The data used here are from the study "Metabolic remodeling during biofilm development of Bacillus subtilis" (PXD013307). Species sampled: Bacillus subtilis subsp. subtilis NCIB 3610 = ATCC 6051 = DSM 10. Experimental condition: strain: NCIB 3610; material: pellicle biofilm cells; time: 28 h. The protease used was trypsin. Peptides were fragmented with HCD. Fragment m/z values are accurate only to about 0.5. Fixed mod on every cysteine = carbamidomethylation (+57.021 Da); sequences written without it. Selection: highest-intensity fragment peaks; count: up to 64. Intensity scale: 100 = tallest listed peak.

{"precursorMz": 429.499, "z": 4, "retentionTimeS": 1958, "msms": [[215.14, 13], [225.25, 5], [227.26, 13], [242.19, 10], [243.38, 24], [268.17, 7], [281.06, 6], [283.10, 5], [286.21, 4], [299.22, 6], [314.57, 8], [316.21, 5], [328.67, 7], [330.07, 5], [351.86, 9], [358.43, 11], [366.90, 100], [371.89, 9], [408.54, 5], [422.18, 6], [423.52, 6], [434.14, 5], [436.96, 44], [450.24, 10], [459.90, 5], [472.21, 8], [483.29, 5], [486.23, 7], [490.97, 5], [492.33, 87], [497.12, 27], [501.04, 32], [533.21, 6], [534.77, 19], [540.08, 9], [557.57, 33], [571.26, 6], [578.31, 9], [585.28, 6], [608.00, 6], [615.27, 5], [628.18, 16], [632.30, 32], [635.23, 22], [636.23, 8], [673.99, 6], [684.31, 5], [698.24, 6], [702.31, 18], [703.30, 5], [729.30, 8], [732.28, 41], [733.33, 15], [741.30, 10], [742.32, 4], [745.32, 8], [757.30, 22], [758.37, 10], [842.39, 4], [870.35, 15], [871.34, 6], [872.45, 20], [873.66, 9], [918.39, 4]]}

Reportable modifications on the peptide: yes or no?
None.

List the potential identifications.
#1 IIARPFVGEPGQFKR, probability 0.99

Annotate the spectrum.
{"y3": 450.24, "y4": 578.31, "y5": 635.23, "y6": 732.28, "y6++": 366.90, "y8": 918.39, "y8++": 459.90, "y13++": 745.32, "y13+++": 497.12, "y14+++": 534.77, "b2": 227.26, "b9++": 492.33, "y5 13C": 636.23, "y6 13C": 733.33}